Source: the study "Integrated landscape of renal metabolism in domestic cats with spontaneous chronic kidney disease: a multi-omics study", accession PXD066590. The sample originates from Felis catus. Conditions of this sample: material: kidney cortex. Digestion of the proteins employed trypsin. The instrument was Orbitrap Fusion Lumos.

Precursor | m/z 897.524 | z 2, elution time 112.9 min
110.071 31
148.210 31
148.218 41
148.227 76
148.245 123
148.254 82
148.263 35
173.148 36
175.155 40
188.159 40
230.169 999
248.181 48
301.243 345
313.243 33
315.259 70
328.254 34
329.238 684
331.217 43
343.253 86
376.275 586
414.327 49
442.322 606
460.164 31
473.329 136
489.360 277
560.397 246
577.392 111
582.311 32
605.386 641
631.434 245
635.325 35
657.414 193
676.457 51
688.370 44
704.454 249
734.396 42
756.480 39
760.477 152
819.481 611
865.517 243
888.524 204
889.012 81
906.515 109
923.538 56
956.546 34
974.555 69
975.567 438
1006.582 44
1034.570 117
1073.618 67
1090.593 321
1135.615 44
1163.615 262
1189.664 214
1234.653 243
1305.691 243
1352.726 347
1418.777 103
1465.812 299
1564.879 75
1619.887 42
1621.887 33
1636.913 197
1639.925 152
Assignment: (+229.16)-VLYVDSQEAALK(+229.16) - high
Modifications: a TMT 6/10/11-plex tag on the N-terminus and a TMT 6/10/11-plex tag on K12; Elemental formula: C76[13C]8H138N16[15N]2O24; Calculated mass: 1793.0340 Da; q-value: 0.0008
Peak identities: 230.17: whole tag, 329.24: b1, 605.39: b3, 819.48: b5, 442.32: b2, 376.28: y1, 975.57: y7, 1352.73: y10, 301.24: a1, 1090.59: y8, 1465.81: y11, 489.36: y2, 1163.62: b8, 704.45: b4, 560.40: y3, 631.43: y4, 1234.65: b9, 1305.69: b10, 1189.66: y9, 760.48: y5, 1034.57: b7, 577.39: a3, 906.52: b6, 1418.78: b11, 889.01: parent-NH3++, 676.46: a4, 414.33: a2, 1006.58: a7, 1135.62: a8, 460.16: int DSQE